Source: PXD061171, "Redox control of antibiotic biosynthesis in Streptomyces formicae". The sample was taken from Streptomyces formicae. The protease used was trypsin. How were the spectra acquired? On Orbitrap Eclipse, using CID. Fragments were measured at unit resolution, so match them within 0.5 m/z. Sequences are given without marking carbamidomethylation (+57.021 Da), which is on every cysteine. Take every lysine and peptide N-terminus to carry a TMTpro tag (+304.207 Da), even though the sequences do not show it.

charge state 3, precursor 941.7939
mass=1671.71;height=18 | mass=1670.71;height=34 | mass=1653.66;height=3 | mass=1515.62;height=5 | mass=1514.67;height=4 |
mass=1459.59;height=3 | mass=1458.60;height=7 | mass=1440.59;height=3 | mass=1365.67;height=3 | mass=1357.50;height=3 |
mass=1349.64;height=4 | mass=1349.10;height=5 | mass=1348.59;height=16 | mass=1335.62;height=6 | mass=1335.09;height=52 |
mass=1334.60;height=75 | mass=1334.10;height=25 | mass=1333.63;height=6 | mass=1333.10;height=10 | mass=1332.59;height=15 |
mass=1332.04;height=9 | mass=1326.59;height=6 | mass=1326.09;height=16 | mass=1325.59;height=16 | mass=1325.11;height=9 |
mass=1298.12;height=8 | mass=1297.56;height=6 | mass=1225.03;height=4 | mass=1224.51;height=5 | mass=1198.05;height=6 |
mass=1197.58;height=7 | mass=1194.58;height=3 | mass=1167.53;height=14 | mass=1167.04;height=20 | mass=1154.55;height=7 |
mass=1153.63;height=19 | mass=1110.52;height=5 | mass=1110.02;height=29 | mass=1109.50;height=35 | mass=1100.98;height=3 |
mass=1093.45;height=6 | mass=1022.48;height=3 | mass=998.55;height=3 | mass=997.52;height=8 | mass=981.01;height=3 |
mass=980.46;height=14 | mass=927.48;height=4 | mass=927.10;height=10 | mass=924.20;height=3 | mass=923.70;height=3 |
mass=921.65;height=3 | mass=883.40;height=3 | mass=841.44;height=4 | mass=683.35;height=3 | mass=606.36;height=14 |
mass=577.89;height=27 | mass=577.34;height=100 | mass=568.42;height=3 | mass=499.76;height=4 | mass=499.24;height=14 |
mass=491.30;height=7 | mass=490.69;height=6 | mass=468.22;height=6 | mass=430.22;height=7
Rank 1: ADDGSNASATYTPDGVPGAWRPTGR, probability 99%
Modifications: only the fixed ones
Chemical formula: C114[13C]7H184N34[15N]2O42
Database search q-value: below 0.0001
Source protein: Vanadium chloroperoxidase (KY5_2585c, A0A291Q7Z3)
Residues: 164-188
Observed mass: 2822.360 Da
Identified fragments:
- 430.22: y4
- 491.30: b2
- 499.24: y9^2+
- 577.34: y11^2+
- 606.36: b3
- 683.35: y13^2+
- 883.40: y8-NH3
- 980.46: y19^2+ or y9-NH3
- 997.52: y9
- 998.55: y9 isotope
- 1022.48: b8
- 1093.45: b9
- 1109.50: y22^2+
- 1153.63: y11
- 1154.55: y11 isotope
- 1167.04: y23^2+
- 1194.58: b10
- 1197.58: b21^2+
- 1224.51: y24^2+
- 1325.59: b24^2+
- 1348.59: y13-NH3
- 1357.50: b11
- 1365.67: y13
- 1440.59: b12-H2O
- 1458.60: b12
- 1459.59: b12 isotope
- 1670.71: b14
- 1671.71: b14 isotope